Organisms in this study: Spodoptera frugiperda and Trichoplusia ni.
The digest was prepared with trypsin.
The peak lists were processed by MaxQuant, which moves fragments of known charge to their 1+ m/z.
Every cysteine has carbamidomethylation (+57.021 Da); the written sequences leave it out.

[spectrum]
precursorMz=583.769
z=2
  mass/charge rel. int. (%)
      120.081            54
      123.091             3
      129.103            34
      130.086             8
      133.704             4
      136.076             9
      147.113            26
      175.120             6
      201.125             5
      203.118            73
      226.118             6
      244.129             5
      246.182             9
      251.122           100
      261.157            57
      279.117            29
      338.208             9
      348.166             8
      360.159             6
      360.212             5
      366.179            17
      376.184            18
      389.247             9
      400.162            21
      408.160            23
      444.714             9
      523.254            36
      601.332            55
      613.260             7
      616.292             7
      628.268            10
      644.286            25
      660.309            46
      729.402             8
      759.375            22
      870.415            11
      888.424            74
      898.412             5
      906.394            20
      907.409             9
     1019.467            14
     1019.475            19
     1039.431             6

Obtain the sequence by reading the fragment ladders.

Precursor neutral mass is 1165.523 Da (m/z 583.769, charge state 2+).

y-ion ladder, read starting at the C-terminus, from H2O plus a proton (19.018):
y1 147.113: +128.095 = K
y2 261.157: +114.044 = N
y3 376.184: +115.027 = maybe D
y4 523.254: +147.070 = F
y5 660.309: +137.055 = H
y6 759.375: +99.066 = V
y7 888.424: +129.049 = E
y8 1019.467: +131.043 = M
Delta mass, final y ion to intact peptide (MH+): 147.06 = F

b fragments, read from the N-terminus, starting with one proton (1.007):
b2 279.117: +278.110 = tentatively D + Y, or F + M, order unknown
b3 408.160: +129.043 = E
b5 644.286: +236.126 = tentatively H + V, order unknown
b7 906.394: +262.108 = tentatively D + F, order unknown
Spacing between the final b ion and MH+ minus water: 242.13 = tentatively E + L/I, or K + N, order unknown

Reading, N- to C-terminus: FMEVHF<gap 115.027>NK (unresolved stretches are given as masses).

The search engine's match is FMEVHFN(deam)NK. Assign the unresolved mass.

N(deam) weighs 115.027, for the gap of 115.027.
Its calculated mass is 1165.523 Da, and the precursor gives 1165.523.

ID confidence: 0.99
Matched peaks: 120.081 imm F | 129.103 y1-H2O | 130.086 y1-NH3 | 147.113 y1 | 244.129 y2-NH3 | 251.122 a2 | 261.157 y2 | 279.117 b2 | 348.166 internal EVH-H2O | 360.159 internal MEV | 366.179 internal EVH | 376.184 y3 | 400.162 internal HFN(deam) | 408.160 b3 | 444.714 y7²⁺ | 523.254 y4 | 616.292 a5 | 644.286 b5 | 660.309 y5 | 759.375 y6 | 870.415 y7-H2O | 888.424 y7 | 906.394 b7 | 1019.467 y8